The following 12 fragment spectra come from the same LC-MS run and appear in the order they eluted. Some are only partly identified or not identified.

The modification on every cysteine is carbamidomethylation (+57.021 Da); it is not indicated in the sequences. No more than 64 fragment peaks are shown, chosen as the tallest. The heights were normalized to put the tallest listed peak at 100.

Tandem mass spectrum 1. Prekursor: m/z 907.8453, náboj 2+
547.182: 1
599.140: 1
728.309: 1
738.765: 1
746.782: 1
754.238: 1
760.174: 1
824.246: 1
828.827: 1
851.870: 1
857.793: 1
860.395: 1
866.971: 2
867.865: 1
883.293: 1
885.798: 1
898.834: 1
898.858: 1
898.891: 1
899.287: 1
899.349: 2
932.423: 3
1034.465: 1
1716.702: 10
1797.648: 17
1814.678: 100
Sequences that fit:
- CTSHSET[Phospho]PTVDDEEK, 0.25
- CTSHS[Phospho]ETPTVDDEEK, 0.15
- CTS[Phospho]HSETPTVDDEEK, 0.15
- other, 0.45
Annotated peaks, assuming the first:
- 932.423: y8
- 728.309: y13-H3PO4^2
- 898.834: precursor-H2O^2
- 1814.678: precursor

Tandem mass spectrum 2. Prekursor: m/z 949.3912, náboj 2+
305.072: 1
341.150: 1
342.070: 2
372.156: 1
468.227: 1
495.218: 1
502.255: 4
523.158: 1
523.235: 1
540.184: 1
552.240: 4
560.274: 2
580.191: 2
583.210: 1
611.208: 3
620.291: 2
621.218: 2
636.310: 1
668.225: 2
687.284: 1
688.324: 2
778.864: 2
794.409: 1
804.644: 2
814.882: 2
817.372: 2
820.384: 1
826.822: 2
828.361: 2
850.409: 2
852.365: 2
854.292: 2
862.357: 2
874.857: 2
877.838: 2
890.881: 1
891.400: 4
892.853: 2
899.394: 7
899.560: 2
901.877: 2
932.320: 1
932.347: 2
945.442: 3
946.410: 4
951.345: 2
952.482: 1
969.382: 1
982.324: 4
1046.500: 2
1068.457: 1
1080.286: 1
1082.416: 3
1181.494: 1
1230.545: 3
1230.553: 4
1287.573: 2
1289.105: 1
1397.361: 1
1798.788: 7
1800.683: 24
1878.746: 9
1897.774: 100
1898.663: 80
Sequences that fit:
- SSS[Phospho]PTAGPSTEGAEGPEEK, 0.80
- S[Phospho]SSPTAGPSTEGAEGPEEK, 0.05
- other, 0.15
Annotated peaks, assuming the first:
- 502.255: y4
- 688.324: y6 +EG
- 1230.545: y12
- 1287.573: y13 +G
- 778.864: y16^2 +PTA
- 862.357: y17^2 +S[Phospho]
- 342.070: b3 +SSS[Phospho]
- 611.208: b6 +PTA
- 668.225: b7 +G
- 1082.416: b11
- 341.150: b4-H3PO4
- 583.210: a6
- 1897.774: precursor

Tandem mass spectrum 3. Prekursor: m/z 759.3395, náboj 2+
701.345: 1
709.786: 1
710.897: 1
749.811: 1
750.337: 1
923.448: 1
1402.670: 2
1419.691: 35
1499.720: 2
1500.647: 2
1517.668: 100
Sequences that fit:
- SRS[Phospho]PSTESQLMSK, 0.40
- S[Phospho]RSPSTESQLMSK, 0.10
- SRSPS[Phospho]TESQLMSK, 0.10
- other, 0.40
Annotated peaks, assuming the first:
- 923.448: y8
- 750.337: precursor-H2O^2
- 1517.668: precursor

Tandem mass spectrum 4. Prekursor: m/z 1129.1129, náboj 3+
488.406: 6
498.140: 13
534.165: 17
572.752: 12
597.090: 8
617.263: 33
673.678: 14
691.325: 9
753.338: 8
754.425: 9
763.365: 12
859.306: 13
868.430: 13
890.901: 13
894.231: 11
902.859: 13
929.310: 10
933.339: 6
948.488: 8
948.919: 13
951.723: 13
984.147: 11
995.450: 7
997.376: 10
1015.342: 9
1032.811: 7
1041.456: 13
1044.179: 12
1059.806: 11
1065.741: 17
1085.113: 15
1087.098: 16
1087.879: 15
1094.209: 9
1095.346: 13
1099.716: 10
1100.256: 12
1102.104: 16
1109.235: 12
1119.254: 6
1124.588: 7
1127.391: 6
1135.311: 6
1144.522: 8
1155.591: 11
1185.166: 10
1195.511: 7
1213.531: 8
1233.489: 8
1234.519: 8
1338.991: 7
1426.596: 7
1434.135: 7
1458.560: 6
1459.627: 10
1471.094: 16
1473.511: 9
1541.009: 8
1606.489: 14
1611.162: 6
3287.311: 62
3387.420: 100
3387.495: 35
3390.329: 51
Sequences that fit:
- SDDESPSTSSGSS[Phospho]DADQRDPAAPEPEEQEER, 0.10
- SDDESPSTS[Phospho]SGSSDADQRDPAAPEPEEQEER, 0.10
- SDDESPSTSS[Phospho]GSSDADQRDPAAPEPEEQEER, 0.10
- SDDESPS[Phospho]TSSGSSDADQRDPAAPEPEEQEER, 0.10
- other, 0.60
Annotated peaks, assuming the first:
- 1213.531: y10
- 691.325: y12^2 +PA
- 890.901: y15^2 +QRD
- 1041.456: y18^2 +DAD
- 1426.596: y26^2
- 534.165: b5
- 1195.511: y10-H2O

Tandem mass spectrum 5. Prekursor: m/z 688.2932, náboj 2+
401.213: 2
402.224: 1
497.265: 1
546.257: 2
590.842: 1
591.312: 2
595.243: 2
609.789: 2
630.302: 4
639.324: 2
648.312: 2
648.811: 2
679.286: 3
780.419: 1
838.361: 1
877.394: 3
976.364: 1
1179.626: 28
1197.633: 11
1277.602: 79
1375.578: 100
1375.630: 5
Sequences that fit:
- SVAS[Phospho]LNRS[Phospho]PER, 0.85
- other, 0.15
Chemical formula: C49H88N18O24P2
Error: +1.8 ppm
Bonds covered: 3 of 10
Order not fixed by the main ion series: S1-V2, A3-L5, N6-S8, P9-R11
Annotated peaks:
- 401.213: y3 +PER
- 838.361: y6 +NRS[Phospho]
- 595.243: y9^2 +AS[Phospho]L
- 546.257: y9-H3PO4^2
- 877.394: b8-H3PO4
- 679.286: precursor-H2O^2
- 1375.578: precursor

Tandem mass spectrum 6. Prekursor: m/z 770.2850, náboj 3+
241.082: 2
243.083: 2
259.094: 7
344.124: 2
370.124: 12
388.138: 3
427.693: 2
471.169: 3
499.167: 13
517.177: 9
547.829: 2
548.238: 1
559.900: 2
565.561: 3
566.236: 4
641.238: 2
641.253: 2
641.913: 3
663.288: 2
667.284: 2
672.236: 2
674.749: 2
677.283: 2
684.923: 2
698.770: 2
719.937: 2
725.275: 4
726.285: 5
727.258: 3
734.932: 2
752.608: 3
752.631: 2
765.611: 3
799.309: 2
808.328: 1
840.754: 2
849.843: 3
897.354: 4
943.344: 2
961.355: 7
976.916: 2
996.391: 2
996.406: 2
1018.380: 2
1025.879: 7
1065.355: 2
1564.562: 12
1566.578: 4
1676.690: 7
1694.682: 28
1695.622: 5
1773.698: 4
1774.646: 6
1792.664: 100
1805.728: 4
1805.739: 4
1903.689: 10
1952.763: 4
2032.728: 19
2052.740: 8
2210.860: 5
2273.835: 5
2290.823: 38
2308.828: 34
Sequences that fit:
- EEEEPMDTSSVTHT[Phospho]EHY[Phospho]K, 0.10
- EEEEPMDTSS[Phospho]VTHTEHY[Phospho]K, 0.10
- EEEEPMDTSSVT[Phospho]HTEHY[Phospho]K, 0.10
- EEEEPMDTSS[Phospho]VTHT[Phospho]EHYK, 0.05
- other, 0.65
Annotated peaks, assuming the first:
- 674.749: y10^2
- 725.275: y11^2 +T
- 1564.562: y12 +D
- 1695.622: y13 +M
- 1792.664: y14 +P
- 641.238: y15^3 +E
- 1025.879: y16^2 +E
- 259.094: b2 +EE
- 388.138: b3 +E
- 517.177: b4 +E
- 961.355: b8
- 799.309: y13-H3PO4^2
- 1694.682: y14-H3PO4
- 1774.646: y14-H2O
- 1903.689: y15-H2O
- 1952.763: y16-H3PO4
- 2032.728: y16-H2O
- 241.082: b2-H2O
- 370.124: b3-H2O
- 499.167: b4-H2O
- 727.258: b6-H2O
- 943.344: b8-H2O
- 2308.828: precursor

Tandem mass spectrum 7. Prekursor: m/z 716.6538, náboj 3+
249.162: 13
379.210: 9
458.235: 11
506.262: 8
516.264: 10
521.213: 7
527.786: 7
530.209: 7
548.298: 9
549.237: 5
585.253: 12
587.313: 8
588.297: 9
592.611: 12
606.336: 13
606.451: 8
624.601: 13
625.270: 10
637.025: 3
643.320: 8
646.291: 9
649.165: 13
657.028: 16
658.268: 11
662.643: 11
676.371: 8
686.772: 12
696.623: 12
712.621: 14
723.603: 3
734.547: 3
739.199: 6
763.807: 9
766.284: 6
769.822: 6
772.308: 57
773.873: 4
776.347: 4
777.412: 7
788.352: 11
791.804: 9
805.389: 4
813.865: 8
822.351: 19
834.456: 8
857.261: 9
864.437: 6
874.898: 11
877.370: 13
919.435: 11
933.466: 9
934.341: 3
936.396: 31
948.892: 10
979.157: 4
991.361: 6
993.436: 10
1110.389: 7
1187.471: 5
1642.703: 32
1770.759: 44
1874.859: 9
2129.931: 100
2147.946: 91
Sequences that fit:
- YLTQVATGQPHEGSSY[Phospho]SSR, 0.70
- YLTQVATGQPHEGS[Phospho]SYSSR, 0.05
- other, 0.25
Annotated peaks, assuming the first:
- 766.284: y6
- 772.308: y14^2
- 1642.703: y15 +V
- 1770.759: y16 +Q
- 936.396: y17^2 +T
- 624.601: y17^3
- 506.262: b4
- 676.371: b6 +VA
- 777.412: b7 +T
- 934.341: y8-H2O
- 763.807: y14-NH3^2
- 877.370: y16-NH3^2
- 587.313: b5-H2O
- 588.297: b5-NH3
- 249.162: a2
- 2147.946: precursor

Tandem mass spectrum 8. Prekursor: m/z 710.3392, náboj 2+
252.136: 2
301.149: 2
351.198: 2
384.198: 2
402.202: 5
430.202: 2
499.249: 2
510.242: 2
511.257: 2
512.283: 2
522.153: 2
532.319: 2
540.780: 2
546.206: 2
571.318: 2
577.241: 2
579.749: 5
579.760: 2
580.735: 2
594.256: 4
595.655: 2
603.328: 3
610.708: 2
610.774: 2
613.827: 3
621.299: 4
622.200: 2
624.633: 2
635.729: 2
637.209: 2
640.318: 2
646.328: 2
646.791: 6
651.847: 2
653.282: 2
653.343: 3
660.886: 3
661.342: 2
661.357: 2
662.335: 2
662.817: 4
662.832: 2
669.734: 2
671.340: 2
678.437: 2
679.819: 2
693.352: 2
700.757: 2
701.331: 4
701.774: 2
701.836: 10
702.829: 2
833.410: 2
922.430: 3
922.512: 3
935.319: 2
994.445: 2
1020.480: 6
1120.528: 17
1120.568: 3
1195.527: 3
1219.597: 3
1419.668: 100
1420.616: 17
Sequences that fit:
- KPAEYGY[Phospho]VSLGR, 0.30
- KPAEY[Phospho]GYVSLGR, 0.15
- KPAEYGYVS[Phospho]LGR, 0.10
- other, 0.45
Annotated peaks, assuming the first:
- 994.445: y8
- 646.328: b6
- 661.342: precursor-H3PO4^2
- 701.331: precursor-H2O^2
- 701.836: precursor-NH3^2
- 1419.668: precursor

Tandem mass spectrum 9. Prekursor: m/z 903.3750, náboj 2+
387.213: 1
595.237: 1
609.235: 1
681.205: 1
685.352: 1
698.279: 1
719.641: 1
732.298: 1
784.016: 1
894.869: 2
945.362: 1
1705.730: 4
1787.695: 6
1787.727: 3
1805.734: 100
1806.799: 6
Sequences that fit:
- VDENHSEFTLYES[Phospho]R, 0.20
- VDENHS[Phospho]EFTLYESR, 0.15
- VDENHSEFTLY[Phospho]ESR, 0.10
- VDENHSEFT[Phospho]LYESR, 0.10
- other, 0.45
Annotated peaks, assuming the first:
- 595.237: b5
- 894.869: precursor-NH3^2
- 1805.734: precursor

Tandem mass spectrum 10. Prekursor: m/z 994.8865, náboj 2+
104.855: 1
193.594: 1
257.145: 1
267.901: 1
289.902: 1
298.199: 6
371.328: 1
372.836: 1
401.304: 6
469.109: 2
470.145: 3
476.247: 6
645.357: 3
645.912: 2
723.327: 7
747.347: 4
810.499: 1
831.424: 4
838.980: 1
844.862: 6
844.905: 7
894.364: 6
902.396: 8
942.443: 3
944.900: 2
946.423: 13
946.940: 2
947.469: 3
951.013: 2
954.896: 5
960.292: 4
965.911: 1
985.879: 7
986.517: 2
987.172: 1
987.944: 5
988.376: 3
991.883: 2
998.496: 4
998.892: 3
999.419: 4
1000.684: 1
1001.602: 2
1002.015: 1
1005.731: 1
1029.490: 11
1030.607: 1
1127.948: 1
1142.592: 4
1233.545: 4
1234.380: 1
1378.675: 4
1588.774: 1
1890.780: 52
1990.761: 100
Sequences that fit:
- SDY[Phospho]S[Phospho]PHISCHDELLR, 0.75
- S[Phospho]DYS[Phospho]PHISCHDELLR, 0.05
- S[Phospho]DY[Phospho]SPHISCHDELLR, 0.05
Annotated peaks, assuming the first:
- 645.357: y5
- 942.443: y7 +CH
- 1029.490: y8 +S
- 960.292: b7
- 844.862: y13-H3PO4^2
- 902.396: y14-H3PO4^2
- 985.879: precursor-H2O^2

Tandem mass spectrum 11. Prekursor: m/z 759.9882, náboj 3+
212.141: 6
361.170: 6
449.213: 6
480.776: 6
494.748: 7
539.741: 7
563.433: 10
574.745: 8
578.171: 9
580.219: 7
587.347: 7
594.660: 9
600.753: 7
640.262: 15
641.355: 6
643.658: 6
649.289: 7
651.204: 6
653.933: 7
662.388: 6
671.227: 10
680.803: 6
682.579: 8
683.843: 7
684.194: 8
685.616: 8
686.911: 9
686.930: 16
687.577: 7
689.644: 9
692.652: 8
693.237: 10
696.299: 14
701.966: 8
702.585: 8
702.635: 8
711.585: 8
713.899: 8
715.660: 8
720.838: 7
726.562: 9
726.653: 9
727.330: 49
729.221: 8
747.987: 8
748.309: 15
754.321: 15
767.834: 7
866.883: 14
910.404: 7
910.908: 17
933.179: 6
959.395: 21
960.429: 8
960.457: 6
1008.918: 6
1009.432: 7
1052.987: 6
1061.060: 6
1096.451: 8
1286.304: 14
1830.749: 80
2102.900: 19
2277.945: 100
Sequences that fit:
- SSSVSPSSWKS[Phospho]PPAS[Phospho]PESWK, 0.70
- SSSVSPSS[Phospho]WKSPPAS[Phospho]PESWK, 0.10
- SSSVSPS[Phospho]SWKSPPAS[Phospho]PESWK, 0.05
- other, 0.15
Annotated peaks, assuming the first:
- 539.741: y9^2
- 1830.749: y15
- 959.395: y16^2 +S
- 1008.918: y17^2 +V
- 701.966: y18^3 +S
- 361.170: b4
- 600.753: b11^2
- 649.289: b12^2 +P
- 866.883: y15-H3PO4^2
- 910.404: y16-H3PO4^2
- 640.262: b12-H2O^2
- 767.834: b15-H3PO4^2
- 727.330: precursor-H3PO4^3
- 754.321: precursor-NH3^3
- 2277.945: precursor

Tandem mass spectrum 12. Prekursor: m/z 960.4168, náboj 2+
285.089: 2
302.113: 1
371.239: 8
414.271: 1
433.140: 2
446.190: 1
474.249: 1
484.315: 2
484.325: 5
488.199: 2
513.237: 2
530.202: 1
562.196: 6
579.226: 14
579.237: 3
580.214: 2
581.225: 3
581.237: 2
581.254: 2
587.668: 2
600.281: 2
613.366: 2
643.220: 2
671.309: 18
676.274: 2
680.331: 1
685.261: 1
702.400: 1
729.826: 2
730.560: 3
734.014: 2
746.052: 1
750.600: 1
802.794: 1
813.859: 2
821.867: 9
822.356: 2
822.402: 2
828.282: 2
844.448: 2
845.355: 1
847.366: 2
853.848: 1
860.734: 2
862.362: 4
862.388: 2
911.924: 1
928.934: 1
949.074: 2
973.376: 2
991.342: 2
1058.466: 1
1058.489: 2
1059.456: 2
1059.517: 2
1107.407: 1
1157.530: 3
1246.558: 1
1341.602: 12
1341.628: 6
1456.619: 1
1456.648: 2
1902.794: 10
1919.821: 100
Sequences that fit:
- YNWDPSVY[Phospho]DSELPVR, 0.95
Chemical formula: C84H119N20O30P
Error: +2.7 ppm
Bonds covered: 9 of 14
Order not fixed by the main ion series: Y1-N2, Y8-S10, P13-R15
Annotated peaks:
- 371.239: y3 +PVR
- 484.325: y4 +L
- 613.366: y5 +E
- 1058.466: y8 +Y[Phospho]DS
- 1157.530: y9 +V
- 1341.602: y11 +PS
- 671.309: y11^2
- 1456.648: y12 +D
- 821.867: y13^2 +W
- 579.226: b4
- 676.274: b5 +P
- 862.362: b7 +SV
- 446.190: b3-H2O
- 562.196: b4-NH3
- 845.355: b7-NH3
- 1919.821: precursor

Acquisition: Sample: Homo sapiens. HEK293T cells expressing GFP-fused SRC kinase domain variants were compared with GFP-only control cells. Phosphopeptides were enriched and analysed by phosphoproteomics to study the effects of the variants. Recorded for this sample: strain: HEK293T; material: cell lysate; extract: TiO2 phosphopeptide enrichment. The peptides come from proteins digested with trypsin.